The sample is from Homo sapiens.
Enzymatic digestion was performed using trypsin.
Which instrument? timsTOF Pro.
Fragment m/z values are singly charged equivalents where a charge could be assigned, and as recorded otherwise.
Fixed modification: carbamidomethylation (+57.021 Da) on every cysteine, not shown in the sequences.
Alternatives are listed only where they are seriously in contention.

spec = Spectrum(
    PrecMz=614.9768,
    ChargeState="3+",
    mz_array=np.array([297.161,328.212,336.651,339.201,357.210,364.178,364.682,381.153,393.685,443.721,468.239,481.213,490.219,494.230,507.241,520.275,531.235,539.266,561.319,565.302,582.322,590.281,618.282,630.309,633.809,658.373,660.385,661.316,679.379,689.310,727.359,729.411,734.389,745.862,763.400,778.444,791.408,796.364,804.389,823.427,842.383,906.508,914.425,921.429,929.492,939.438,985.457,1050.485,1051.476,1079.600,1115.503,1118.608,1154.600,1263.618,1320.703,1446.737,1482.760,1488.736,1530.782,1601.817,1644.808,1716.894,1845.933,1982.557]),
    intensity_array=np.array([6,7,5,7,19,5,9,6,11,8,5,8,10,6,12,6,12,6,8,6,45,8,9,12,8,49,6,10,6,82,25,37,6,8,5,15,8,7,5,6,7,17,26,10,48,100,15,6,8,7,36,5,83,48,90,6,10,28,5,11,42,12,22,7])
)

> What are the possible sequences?
HHSQQAPQAEAPCLLR (highly likely, 90%)

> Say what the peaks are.
b6-NH3++	336.651
b7++	393.685
internal-HSQQ	481.213
b4	490.219
y9-H2O++	520.275
y4	561.319
a5	590.281
b5	618.282
y5	658.373
a6	661.316
b6	689.310
y6	729.411
b8	914.425
y8	929.492
b9	985.457
y10	1154.600

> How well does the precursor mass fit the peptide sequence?
Computed m/z 614.9724, giving +7.1 ppm error.

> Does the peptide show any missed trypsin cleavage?
Zero.